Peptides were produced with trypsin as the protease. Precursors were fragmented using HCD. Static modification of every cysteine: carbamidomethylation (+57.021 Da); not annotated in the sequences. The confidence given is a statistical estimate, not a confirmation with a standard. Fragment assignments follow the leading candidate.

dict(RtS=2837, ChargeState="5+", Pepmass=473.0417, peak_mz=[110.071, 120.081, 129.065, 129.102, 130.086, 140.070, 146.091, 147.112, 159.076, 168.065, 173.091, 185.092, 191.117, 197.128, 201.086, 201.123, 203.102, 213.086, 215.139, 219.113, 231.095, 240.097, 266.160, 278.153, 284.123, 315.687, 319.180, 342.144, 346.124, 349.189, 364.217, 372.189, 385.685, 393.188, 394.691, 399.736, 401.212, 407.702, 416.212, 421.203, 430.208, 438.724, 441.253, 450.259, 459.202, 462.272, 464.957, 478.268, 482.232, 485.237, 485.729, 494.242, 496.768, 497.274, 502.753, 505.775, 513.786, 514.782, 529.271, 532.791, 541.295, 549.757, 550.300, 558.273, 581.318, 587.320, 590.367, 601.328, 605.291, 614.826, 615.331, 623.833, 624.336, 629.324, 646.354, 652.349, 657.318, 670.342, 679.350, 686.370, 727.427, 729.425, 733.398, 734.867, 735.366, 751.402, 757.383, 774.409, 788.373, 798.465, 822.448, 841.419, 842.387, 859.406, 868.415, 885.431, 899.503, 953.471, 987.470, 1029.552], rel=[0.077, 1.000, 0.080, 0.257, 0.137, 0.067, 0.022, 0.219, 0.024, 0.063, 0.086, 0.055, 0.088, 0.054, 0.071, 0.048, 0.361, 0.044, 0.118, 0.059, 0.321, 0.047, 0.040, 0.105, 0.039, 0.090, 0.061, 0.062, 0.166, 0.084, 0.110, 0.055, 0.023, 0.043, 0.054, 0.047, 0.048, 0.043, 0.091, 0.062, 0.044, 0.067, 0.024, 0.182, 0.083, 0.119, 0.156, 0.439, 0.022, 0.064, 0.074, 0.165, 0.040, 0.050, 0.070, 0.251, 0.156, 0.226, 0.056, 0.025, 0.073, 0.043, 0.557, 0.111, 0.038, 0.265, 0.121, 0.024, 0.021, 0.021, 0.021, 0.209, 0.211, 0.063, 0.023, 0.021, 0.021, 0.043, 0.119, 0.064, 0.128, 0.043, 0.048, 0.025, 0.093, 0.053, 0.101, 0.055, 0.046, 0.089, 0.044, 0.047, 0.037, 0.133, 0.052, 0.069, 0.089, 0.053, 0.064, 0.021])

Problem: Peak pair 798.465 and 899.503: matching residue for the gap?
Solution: Peak-to-peak difference 101.038; matches threonine (T), residue mass 101.048.

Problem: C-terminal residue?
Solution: K (lysine).

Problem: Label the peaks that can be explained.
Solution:
* 147.112 = y1 +K
* 278.153 = y2 +M
* 349.189 = y3 +A
* 462.272 = y4 +L
* 590.367 = y5 +K
* 727.427 = y6 +H
* 364.217 = y6++
* 798.465 = y7 +A
* 399.736 = y7++
* 899.503 = y8 +T
* 450.259 = y8++
* 514.782 = y9++ +E
* 550.300 = y10++ +A
* 623.833 = y11++ +F
* 231.095 = b2 +TE
* 346.124 = b3 +D
* 459.202 = b4 +L
* 788.373 = b7 +KNS
* 394.691 = b7++
* 859.406 = b8 +A
* 430.208 = b8++
* 987.470 = b9 +Q
* 494.242 = b9++
* 558.273 = b10++ +Q
* 129.102 = y1-H2O
* 130.086 = y1-NH3
* 441.253 = y8-H2O++
* 505.775 = y9-H2O++
* 541.295 = y10-H2O++
* 614.826 = y11-H2O++
* 679.350 = y12-NH3++
* 213.086 = b2-H2O
* 385.685 = b7-H2O++
* 842.387 = b8-NH3
* 421.203 = b8-H2O++
* 485.237 = b9-H2O++
* 485.729 = b9-NH3++
* 549.757 = b10-NH3++
* 203.102 = a2
* 159.076 = int SA
* 173.091 = int TA
* 191.117 = int FA-CO
* 201.086 = int AE
* 219.113 = int FA
* 266.160 = int HK
* 401.212 = int KNSA
* 110.071 = imm(H)
* 120.081 = imm(F)
* 615.331 = y11-H2O++ 13C
* 624.336 = y11++ 13C

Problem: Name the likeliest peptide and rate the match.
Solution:
#1 TEDLKNSAQQFAETAHKLAMK 0.99

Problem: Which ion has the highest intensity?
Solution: m/z 120.081: imm(F), the immonium ion of phenylalanine.